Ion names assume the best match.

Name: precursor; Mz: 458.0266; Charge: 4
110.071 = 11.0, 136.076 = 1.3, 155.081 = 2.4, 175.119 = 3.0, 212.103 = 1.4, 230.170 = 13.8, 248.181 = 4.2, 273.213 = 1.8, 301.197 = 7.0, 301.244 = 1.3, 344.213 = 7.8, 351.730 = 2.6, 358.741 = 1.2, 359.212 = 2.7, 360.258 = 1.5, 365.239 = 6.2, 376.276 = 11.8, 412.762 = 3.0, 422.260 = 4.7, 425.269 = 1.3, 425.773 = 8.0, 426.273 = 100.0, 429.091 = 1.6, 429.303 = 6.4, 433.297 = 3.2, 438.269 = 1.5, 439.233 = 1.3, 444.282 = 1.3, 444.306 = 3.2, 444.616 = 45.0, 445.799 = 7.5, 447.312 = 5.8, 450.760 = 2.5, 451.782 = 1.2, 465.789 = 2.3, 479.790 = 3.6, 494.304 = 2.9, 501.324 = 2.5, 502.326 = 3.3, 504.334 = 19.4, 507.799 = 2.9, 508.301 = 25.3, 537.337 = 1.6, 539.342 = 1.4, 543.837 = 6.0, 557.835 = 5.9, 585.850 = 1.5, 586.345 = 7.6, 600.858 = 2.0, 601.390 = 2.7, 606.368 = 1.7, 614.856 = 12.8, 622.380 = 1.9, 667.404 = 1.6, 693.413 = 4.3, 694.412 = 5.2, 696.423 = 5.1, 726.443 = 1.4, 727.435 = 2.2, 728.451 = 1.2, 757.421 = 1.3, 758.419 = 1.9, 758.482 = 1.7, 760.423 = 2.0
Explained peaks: 212.103: internal GGP, 230.170: whole tag, 301.197: y4++, 358.741: b2++, 376.276: y1, 429.303: y2-H2O, 447.312: y2, 479.790: b6++, 504.334: y3, 508.301: b7++, 557.835: b8++, 586.345: b9++, 601.390: y4, 614.856: b10++
Suggested sequence: [TMT6plex]-K[TMT6plex]EAGGGGVGGPGAK[TMT6plex]
Confidence: 0.99
Chemical formula: C71[13C]12H140N19[15N]3O23; Calculated monoisotopic mass: 1828.0775 Da; Matched intensity: 30%; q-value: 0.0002

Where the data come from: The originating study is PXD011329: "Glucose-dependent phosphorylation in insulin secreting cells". Species: Rattus norvegicus. Experimental condition: strain: INS-1E; material: cell lysate; medium: Krebs-Ringer bicarbonate HEPES buffer; multiplexed conditions: high glucose 16.7 mM and low glucose 2.5 mM at 5, 30 and 60 min. Digested with trypsin. Acquisition was done on LTQ Orbitrap Elite.